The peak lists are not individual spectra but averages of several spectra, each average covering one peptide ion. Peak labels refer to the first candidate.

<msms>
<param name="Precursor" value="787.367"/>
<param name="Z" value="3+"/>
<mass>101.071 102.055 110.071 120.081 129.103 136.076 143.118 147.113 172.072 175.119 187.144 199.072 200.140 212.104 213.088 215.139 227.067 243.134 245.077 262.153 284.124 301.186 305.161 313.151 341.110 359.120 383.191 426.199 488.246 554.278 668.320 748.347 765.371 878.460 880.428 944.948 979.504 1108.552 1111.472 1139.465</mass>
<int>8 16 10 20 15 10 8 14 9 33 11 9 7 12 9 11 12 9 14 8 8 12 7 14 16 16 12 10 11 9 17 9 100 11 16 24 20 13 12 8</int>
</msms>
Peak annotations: {"y1+ +R": 175.119, "y4+ +TMF": 554.278, "y5+ +N": 668.320, "y6+ +P": 765.371, "y6++": 383.191, "y7+ +L": 878.460, "y8+ +T": 979.504, "y9+ +E": 1108.552, "y16++": 944.948, "b2+ +ED": 245.077, "b3+ +N": 359.120, "b10+": 1139.465, "y2-NH3+": 305.161, "y6-NH3+": 748.347, "b2-H2O+": 227.067, "b3-H2O+": 341.110, "a1+": 102.055, "a10+": 1111.472, "TL-CO internal": 187.144, "PN internal": 212.104, "TL internal": 215.139, "LE internal": 243.134, "PNT internal": 313.151, "Imm-Q": 101.071, "Imm-F": 120.081}
Putative peptide: EDNIEMQGTVLETLPNTMFR, carrying a sodium ion in place of a proton (+21.982 Da) at an undetermined site (prob. 99%)
From protein: Translation initiation factor IF-1 (infA, P69222); Taxon: Escherichia coli

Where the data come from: The sample is from Escherichia coli. Acquired with HCD fragmentation.